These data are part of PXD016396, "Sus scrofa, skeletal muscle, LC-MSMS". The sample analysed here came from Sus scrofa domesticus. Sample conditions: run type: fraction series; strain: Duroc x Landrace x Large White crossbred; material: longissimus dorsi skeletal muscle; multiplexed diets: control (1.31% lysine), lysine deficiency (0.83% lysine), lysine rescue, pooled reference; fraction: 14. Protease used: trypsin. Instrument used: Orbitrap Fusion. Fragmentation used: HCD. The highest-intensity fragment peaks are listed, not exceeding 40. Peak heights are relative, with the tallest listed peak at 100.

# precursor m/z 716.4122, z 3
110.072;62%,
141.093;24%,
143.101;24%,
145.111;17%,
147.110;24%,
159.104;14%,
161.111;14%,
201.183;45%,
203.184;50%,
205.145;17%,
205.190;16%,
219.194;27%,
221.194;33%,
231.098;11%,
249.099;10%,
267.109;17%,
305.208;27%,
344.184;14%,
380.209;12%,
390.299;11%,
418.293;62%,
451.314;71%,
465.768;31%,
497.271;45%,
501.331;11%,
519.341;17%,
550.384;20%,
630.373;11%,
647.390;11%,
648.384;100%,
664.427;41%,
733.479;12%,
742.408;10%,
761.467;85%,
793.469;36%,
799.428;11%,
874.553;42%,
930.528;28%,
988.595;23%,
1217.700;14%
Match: (itraq8)-LTEIINTQHENVK(itraq8)
Estimated confidence: secure, 99%
Modifications: an iTRAQ 8-plex tag on the N-terminus and an iTRAQ 8-plex tag on K13
Elemental formula: C80[13C]14H159N25[15N]2O29
Precursor mass error: -2.8 ppm
Assignments:
  110.072 immonium H
  231.098 TE internal
  249.099 HE-H2O internal
  267.109 HE internal
  390.299 a1
  418.293 b1
  451.314 y1
  465.768 y5++
  501.331 b2-H2O
  519.341 b2
  550.384 y2
  630.373 b3-H2O
  648.384 b3
  664.427 y3
  733.479 a4
  742.408 b10++
  761.467 b4
  793.469 y4
  799.428 b11++
  874.553 b5
  930.528 y5
  988.595 b6
  1217.700 b8